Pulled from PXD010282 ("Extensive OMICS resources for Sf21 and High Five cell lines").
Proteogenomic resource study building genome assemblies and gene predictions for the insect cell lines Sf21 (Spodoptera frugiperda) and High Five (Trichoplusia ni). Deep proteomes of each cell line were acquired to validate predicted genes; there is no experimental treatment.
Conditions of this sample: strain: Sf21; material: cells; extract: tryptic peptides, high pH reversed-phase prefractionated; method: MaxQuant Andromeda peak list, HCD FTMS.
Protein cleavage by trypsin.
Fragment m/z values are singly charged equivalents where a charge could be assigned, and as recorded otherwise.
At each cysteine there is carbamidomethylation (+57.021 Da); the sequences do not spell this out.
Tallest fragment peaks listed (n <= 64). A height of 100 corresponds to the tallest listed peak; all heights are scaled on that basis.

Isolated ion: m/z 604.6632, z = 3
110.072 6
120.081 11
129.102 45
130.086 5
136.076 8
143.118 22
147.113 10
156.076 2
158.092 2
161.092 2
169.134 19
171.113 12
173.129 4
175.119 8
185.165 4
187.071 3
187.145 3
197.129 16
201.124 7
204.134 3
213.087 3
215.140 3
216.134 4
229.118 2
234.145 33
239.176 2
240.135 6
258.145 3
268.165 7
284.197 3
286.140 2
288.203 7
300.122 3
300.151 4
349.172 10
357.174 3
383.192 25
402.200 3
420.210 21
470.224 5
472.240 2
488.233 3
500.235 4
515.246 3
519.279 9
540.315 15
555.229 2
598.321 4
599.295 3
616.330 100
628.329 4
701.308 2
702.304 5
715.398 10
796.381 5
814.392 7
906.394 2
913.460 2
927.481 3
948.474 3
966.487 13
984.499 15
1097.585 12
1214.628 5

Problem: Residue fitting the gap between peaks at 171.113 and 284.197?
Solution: That is a gap of 113.084, so it matches leucine or isoleucine (L/I) (residue mass 113.084).

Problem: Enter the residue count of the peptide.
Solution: 18 amino acid residues.

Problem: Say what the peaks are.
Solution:
m/z 129.102: y1-H2O
m/z 130.086: y1-NH3
m/z 143.118: a2
m/z 147.113: y1
m/z 169.134: int. VP-CO
m/z 171.113: b2
m/z 173.129: int. SL-CO
m/z 187.071: int. GE
m/z 197.129: int. VP
m/z 201.124: int. SL
m/z 213.087: int. PD
m/z 216.134: y2-H2O
m/z 234.145: y2
m/z 240.135: int. EK-H2O
m/z 258.145: int. EK
m/z 268.165: int. PVA
m/z 284.197: b3
m/z 286.140: int. VAD
m/z 300.122: int. PDS
m/z 349.172: y3
m/z 383.192: int. PVAD
m/z 402.200: y4-H2O
m/z 420.210: y4
m/z 470.224: int. EKPD
m/z 500.235: int. PDSSL
m/z 519.279: y5
m/z 598.321: y6-H2O
m/z 616.330: y6
m/z 715.398: y7
m/z 966.487: b10-H2O
m/z 984.499: b10
m/z 1097.585: b11
m/z 1214.628: y12

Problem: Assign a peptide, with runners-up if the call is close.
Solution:
- GLIGEKPDSSLVPVADSK (prob. 99%)

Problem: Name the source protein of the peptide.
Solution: Serine/threonine-protein kinase TOR (SFRICE_000979, A0A2H1WT31, Spodoptera frugiperda), residues 862 to 879; number of other genes with the same peptide: 1.